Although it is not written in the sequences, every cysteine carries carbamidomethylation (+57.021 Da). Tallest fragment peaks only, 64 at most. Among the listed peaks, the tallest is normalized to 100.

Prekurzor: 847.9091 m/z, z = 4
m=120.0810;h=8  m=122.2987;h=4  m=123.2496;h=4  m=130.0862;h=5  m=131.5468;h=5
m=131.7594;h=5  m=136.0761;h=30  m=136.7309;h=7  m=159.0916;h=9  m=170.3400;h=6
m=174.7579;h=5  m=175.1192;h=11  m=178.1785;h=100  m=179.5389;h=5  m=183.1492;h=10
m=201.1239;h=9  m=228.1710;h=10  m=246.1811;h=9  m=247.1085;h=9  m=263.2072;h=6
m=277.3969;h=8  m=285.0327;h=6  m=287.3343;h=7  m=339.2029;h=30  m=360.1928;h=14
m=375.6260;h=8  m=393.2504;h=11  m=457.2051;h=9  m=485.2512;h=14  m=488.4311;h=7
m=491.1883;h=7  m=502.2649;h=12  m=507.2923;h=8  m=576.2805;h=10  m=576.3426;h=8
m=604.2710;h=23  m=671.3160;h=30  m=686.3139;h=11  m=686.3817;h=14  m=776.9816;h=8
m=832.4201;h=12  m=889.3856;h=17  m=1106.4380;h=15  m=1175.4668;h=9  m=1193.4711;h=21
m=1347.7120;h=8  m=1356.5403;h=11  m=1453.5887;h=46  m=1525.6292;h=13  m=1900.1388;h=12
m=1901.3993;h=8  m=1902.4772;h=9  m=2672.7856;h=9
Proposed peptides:
* YTIVVSATASDAAPLQYLAPYSGCSMGEYFR (90%)
Calculated mass: 3387.5792 Da | Mass error: +8.3 ppm | Bond coverage: 9 of 30 | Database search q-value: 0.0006 | Neutral mass: 3387.607 Da | Stretches of unproven order: Y1-V5, S6-A19, G23-C24, S25-M26, G27-E28, Y29-F30
Fragment ions:
imm F: 120.0810
imm Y: 136.0761
y1: 175.1192
b2-H2O: 247.1085
PLQ internal: 339.2029
b3-H2O: 360.1928
y3: 485.2512
PLQY internal: 502.2649
b5: 576.3426
y5: 671.3160
y7: 889.3856
y9: 1106.4380
y10-H2O: 1175.4668
y10: 1193.4711
y11: 1356.5403
y12: 1453.5887

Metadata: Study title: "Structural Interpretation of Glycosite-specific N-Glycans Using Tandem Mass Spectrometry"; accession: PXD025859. Proteins reduced (DTT), alkylated (iodoacetamide), trypsin digested twice, desalted on C18/HLB; intact glycopeptides enriched by Oasis MAX and/or ZIC-HILIC in different orders; some treated with exoglycosidases; LC-MS/MS on Orbitrap Fusion Lumos with stepped collision energy. The sample: organism: Mus musculus; material: brain; treatment: untreated; extract: MAX glycopeptide enrichment. Proteins were cut into peptides with trypsin. Instrument used: Orbitrap Fusion Lumos. Fragmentation used: HCD.